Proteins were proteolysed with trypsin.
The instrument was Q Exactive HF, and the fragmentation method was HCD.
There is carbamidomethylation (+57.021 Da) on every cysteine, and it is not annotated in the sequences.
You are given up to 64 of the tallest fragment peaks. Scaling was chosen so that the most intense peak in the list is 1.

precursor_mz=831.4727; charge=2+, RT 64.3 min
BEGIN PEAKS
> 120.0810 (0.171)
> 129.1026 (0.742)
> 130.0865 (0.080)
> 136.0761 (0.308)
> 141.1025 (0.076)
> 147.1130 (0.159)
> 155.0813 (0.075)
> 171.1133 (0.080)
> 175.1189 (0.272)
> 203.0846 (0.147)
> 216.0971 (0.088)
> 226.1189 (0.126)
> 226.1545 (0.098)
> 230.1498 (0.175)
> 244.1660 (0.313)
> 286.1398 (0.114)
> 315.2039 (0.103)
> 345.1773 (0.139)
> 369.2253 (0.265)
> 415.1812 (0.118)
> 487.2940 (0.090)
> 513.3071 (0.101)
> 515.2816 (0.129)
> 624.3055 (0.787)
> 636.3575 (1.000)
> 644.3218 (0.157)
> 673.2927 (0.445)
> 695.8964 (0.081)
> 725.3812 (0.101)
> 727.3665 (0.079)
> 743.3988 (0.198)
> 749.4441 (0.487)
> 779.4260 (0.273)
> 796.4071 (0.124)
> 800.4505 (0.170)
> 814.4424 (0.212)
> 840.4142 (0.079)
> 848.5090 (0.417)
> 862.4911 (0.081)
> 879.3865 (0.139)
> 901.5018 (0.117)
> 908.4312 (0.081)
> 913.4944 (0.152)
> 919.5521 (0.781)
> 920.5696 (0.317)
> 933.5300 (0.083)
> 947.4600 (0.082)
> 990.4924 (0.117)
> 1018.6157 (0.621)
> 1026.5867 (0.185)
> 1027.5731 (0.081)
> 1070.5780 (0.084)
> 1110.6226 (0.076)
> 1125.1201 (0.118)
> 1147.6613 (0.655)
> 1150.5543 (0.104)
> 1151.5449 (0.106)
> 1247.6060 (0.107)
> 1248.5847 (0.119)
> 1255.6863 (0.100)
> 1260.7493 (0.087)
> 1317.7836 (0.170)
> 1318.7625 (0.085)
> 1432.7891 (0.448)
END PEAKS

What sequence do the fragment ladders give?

The 2+ precursor ion, m/z 831.4727, has neutral mass 1660.931 Da.

y series, C-terminal end first, starting from the mass of water plus a proton (19.018):
y1 175.1189: +156.1011 = R
y 636.3575: +461.2386 = a stretch that the mass alone does not identify
y 749.4441: +113.0866 = L/I
y 848.5090: +99.0649 = V
y 919.5521: +71.0431 = A
y 1018.6157: +99.0636 = V
y 1147.6613: +129.0456 = E
y 1260.7493: +113.0880 = L/I
y 1317.7836: +57.0343 = G
MH+ minus the last y ion: 344.15 = a stretch that the mass alone does not identify

With a proton (1.007) as the starting point, the b ladder from the N-terminus reads:
b2 230.1498: +229.1425 = a gap that may be K + T (this step gives no order)
b3 345.1773: +115.0275 = D
b5 515.2816: +170.1043 = a gap that may be A + V, or G + L/I (this step gives no order)
b6 644.3218: +129.0402 = E
b7 743.3988: +99.0770 = V
b8 814.4424: +71.0436 = A
b9 913.4944: +99.0520 = V
b10 1026.5867: +113.0923 = L/I

Putting the steps together: [229.1425 Da]DGLEVAVL[461.2386 Da]R. This is not a full sequence. Mass does not tell L from I, so L stands for either.

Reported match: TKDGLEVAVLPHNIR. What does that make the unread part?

229.1425 Da is TK, whose residues add up to 229.143.
461.2386 Da is PHNI, whose residues add up to 461.239.
Peptide mass: 1660.926 Da (calculated).

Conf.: secure, 99%
Ion assignments:
* 171.11 = internal GL
* 175.12 = y1+
* 230.15 = b2+
* 286.14 = internal DGL
* 345.18 = b3+
* 415.18 = internal DGLE
* 515.28 = b5+
* 636.36 = y5+
* 644.32 = b6+
* 725.38 = b7-H2O+
* 743.40 = b7+
* 749.44 = y6+
* 814.44 = b8+
* 848.51 = y7+
* 913.49 = b9+
* 919.55 = y8+
* 1018.62 = y9+
* 1026.59 = b10+
* 1147.66 = y10+
* 1260.75 = y11+
* 1317.78 = y12+
* 1432.79 = y13+